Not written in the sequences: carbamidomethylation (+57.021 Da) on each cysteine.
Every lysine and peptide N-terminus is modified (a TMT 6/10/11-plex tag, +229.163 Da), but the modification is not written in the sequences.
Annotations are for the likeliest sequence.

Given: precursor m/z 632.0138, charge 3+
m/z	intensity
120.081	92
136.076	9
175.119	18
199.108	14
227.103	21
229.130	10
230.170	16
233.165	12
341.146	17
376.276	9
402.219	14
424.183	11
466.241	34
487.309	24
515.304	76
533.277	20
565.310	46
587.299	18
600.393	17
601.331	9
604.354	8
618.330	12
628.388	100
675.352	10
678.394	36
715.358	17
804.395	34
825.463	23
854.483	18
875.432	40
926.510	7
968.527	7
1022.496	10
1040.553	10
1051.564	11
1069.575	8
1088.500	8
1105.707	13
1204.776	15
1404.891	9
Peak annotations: 175.119 = y1+ +R; 466.241 = y4+ +GYA; 565.310 = y5+ +V; 678.394 = y6+ +I; 825.463 = y7+ +F; 926.510 = y8+ +T; 1040.553 = y9+ +N; 402.219 = b2+ +DG; 515.304 = b3+ +L; 628.388 = b4+ +L; 854.483 = b6+ +PE; 968.527 = b7+ +N; 1069.575 = b8+ +T; 229.130 = y2-NH3+; 1051.564 = b8-H2O+; 487.309 = a3+; 600.393 = a4+; 199.108 = internal PE-CO; 227.103 = internal PE; 341.146 = internal PEN; 120.081 = imm F; 136.076 = imm Y; 230.170 = cleaved tag
Top hit: DGLLPENTFIVGYAR
Est. probability: 0.99
Alternatives: none in contention
PTMs: only the fixed ones
Formula: C84[13C]4H137N20[15N]O25
Monoisotopic mass: 1893.0199 Da
Share of listed intensity explained: 71%
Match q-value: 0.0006
Measured neutral mass: 1893.020 Da

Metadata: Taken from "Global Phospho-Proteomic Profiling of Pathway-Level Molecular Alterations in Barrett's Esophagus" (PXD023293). The sample comes from Homo sapiens. Digestion: trypsin. The experiment used Q Exactive HF-X as its mass spectrometer. Multiply charged fragments may be listed at their singly charged m/z, since the data were charge-deconvoluted.